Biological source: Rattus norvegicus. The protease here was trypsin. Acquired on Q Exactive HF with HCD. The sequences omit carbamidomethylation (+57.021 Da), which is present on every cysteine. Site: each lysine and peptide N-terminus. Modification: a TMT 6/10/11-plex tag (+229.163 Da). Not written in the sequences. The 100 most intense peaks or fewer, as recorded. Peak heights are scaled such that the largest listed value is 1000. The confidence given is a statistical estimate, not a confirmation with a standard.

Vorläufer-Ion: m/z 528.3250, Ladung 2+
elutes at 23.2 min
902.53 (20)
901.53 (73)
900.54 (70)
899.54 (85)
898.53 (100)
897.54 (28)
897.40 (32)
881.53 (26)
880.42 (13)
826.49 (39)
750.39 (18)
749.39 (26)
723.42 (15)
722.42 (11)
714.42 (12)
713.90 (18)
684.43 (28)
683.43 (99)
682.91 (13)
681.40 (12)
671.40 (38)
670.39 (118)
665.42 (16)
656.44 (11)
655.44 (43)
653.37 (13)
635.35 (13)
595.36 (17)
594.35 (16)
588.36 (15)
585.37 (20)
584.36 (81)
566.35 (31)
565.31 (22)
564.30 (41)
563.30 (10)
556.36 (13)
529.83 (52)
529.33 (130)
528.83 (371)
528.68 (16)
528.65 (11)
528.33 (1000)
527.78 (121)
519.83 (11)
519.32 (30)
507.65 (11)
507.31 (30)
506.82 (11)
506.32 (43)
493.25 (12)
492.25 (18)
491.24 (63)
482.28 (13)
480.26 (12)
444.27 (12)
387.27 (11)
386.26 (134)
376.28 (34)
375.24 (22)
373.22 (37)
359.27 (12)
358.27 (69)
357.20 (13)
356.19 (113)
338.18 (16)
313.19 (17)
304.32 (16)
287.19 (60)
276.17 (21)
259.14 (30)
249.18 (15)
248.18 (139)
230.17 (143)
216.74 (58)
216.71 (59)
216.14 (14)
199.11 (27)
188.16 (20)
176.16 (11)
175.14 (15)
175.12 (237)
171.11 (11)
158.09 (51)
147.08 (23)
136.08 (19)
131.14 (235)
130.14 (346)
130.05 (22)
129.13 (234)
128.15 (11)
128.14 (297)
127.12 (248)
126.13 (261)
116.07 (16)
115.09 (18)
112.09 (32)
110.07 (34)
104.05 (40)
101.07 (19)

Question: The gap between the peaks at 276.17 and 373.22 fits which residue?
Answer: The gap equals 97.05 and corresponds to proline (P), which has a residue mass of 97.05.

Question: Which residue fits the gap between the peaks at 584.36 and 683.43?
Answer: The spacing of 99.07 matches valine (V), whose residue mass is 99.07.

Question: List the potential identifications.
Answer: GVPTVPTR
Match confidence: very strong, 99%

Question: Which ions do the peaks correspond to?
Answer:
ion	m/z
immonium R-NH3	112.09
reporter ion	126.13
reporter ion	127.12
reporter ion	128.14
reporter ion	129.13
reporter ion	130.14
reporter ion	131.14
y1-NH3	158.09
PT-CO internal	171.11
y1	175.12
PT internal	199.11
intact tag	230.17
y2-NH3	259.14
y2	276.17
b1	287.19
y3-NH3	356.19
y3-NH3 isotope	357.20
a2	358.27
a2 isotope	359.27
y3	373.22
b2	386.26
b2 isotope	387.27
prec-H2O++	519.32
prec-H2O++ isotope	519.83
prec++	528.33
prec++ isotope	528.83
prec++ 2nd isotope	529.33
prec++ 3rd isotope	529.83
a4	556.36
b4-H2O	566.35
b4	584.36
a5	655.44
a5 isotope	656.44
b5-H2O	665.42
y6	670.39
y6 isotope	671.40
b5	683.43
b5 isotope	684.43
b7	881.53

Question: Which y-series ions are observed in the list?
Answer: y1, y2, y3 and y6.

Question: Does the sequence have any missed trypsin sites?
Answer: No, none.

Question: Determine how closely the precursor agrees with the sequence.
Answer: The theoretical value, m/z 528.3242, yields a relative error of +1.6 ppm.